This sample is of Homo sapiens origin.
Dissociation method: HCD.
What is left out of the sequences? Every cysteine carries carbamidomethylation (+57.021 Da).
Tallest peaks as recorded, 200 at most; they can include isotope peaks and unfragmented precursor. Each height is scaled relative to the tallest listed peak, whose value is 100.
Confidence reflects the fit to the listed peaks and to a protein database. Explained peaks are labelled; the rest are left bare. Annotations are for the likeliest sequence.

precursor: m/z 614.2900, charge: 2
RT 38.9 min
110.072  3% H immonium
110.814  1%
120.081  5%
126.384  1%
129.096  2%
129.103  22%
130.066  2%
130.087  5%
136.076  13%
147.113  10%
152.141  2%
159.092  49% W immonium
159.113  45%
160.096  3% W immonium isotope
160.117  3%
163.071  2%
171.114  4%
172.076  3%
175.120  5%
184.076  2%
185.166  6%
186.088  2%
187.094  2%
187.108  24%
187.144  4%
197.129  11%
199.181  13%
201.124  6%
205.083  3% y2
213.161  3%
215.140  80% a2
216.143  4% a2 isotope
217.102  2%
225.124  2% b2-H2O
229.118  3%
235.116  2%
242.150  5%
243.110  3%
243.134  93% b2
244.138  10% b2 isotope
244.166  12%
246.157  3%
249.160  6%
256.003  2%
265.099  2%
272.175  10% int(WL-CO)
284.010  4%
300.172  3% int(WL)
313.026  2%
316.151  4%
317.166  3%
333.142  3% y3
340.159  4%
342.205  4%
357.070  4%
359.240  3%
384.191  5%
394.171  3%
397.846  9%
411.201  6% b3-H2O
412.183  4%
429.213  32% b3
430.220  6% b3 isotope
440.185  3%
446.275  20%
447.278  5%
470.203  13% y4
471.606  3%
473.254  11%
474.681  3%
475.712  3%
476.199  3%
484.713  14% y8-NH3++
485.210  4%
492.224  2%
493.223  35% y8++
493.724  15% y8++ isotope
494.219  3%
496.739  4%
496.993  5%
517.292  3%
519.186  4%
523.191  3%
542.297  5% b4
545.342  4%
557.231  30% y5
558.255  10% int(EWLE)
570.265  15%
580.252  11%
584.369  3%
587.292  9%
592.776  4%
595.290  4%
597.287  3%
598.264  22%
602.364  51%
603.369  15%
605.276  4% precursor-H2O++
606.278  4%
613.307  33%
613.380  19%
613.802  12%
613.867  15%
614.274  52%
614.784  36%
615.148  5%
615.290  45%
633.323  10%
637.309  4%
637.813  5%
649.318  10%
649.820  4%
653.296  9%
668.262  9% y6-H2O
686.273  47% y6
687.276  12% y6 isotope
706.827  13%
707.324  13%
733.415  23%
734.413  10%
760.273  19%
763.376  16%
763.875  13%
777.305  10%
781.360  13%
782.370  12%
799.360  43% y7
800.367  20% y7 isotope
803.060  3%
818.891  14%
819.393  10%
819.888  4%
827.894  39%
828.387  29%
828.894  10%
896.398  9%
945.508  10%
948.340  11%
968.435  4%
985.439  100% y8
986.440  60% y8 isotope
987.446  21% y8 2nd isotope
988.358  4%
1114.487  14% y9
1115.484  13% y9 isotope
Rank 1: IEWLESHQDA
Confidence: almost certain, 99%
Mods: none | Share of listed intensity explained: 42% | Bonds covered: 8 of 9